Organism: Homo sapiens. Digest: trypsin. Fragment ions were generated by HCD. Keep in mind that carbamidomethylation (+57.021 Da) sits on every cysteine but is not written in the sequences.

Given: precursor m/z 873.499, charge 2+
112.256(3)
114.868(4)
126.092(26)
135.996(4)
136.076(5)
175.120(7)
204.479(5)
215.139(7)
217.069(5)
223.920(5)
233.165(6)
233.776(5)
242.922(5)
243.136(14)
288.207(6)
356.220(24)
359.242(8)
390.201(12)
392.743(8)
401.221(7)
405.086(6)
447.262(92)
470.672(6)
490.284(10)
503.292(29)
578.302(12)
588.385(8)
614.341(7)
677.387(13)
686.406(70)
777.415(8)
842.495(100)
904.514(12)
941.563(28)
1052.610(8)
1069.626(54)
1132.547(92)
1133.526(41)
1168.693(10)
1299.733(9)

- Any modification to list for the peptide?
  Yes. Modification list: acetylation on the N-terminus.

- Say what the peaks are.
  immonium Y 136.08, y1 175.12, y2 288.21, y3 359.24, b3 447.26, y4 490.28, b4 578.30, y6 686.41, y8 842.50, y9 941.56, y10 1069.63, y11 1168.69, y12 1299.73

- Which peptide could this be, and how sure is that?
  1. [Acetyl]-YLKMVQVGVPVMAIR [firm]

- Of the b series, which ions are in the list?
  b3 and b4.

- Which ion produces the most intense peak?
  m/z 842.495: y8, the last 8 residues (GVPVMAIR), charge 1+.

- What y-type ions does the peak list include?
  y1, y2, y3, y4, y6, y8, y9, y10, y11 and y12.

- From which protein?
  WASH complex subunit 3 (WASHC3, Q9Y3C0), residues 139 to 153.